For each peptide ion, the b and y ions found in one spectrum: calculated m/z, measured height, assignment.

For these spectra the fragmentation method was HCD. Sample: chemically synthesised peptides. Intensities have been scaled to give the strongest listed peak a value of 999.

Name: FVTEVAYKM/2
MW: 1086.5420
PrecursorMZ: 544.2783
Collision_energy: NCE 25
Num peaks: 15
150.058 90 y1
247.144 320 b2
278.153 90 y2
348.192 50 b3
421.210 80 y7++
441.217 70 y3
477.234 30 b4
512.254 130 y4
576.303 40 b5
611.322 140 y5
647.340 50 b6
740.365 90 y6
810.403 50 b7
841.412 999 y7
940.481 60 y8

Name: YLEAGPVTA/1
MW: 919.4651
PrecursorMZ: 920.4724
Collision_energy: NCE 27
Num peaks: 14
191.103 130 y2
277.155 170 b2
290.171 20 y3
387.224 999 y4
406.197 190 b3
444.245 669 y5
477.234 140 b4
515.282 360 y6
534.256 200 b5
631.309 90 b6
644.325 190 y7
730.377 370 b7
757.409 20 y8
831.425 240 b8

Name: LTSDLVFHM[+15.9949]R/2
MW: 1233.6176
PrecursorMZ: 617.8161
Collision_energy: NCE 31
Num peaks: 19
175.119 170 y1
215.139 529 b2
322.154 160 y2
353.179 110 y5++
409.721 160 y6++
417.198 410 b4
459.213 330 y3
467.234 120 y7++
510.750 370 y8++
530.282 130 b5
561.274 500 y9++
606.282 999 y4
629.350 40 b6
705.350 609 y5
818.434 270 y6
913.478 40 b8
933.461 270 y7
1020.493 729 y8
1121.541 120 y9

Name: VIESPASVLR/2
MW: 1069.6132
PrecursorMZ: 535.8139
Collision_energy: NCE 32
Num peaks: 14
175.119 30 y1
213.160 310 b2
288.203 20 y2
321.700 130 y6++
342.202 60 b3
365.216 30 y7++
387.271 10 y3
429.234 20 b4
474.303 40 y4
545.341 40 y5
642.393 410 y6
729.425 400 y7
858.468 999 y8
971.552 60 y9

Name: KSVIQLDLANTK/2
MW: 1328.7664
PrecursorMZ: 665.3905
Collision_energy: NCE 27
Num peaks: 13
248.160 500 y2
362.203 250 y3
428.287 250 b4
546.325 500 y5
661.352 500 y6
774.436 749 y7
784.456 500 b7
902.494 999 y8
968.578 500 b9
1015.578 749 y9
1082.620 250 b10
1114.647 500 y10
1201.679 999 y11